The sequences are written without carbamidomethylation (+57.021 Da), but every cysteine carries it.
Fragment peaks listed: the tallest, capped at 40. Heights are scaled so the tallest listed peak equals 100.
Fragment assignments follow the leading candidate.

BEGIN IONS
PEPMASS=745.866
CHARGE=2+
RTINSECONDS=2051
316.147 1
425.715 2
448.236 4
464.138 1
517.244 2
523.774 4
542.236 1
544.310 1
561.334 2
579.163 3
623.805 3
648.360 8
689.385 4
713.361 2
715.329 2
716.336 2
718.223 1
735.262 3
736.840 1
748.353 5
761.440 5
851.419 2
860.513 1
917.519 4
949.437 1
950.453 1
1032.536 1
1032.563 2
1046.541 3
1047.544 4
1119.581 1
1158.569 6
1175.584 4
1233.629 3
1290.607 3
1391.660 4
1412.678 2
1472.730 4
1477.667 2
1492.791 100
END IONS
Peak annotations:
mz,ion
1158.569,y9-NH3
1391.660,y11
523.774,y8++
1175.584,y9
1290.607,y10
1046.541,y8
713.361,y5
425.715,y6++
316.147,b3
Proposed sequence: VTDEPVHFDLYR (90%)
Calculated monoisotopic mass: 1489.7201 Da; Organism: Caulobacter vibrioides; Measured neutral mass: 1489.717 Da; Cleavage: one end was not made by the enzyme; Residues the ladder does not order: P5-V6, F8-R12

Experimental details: Sample from Caulobacter vibrioides NA1000. Proteolysis was carried out with trypsin. Run on timsTOF Pro.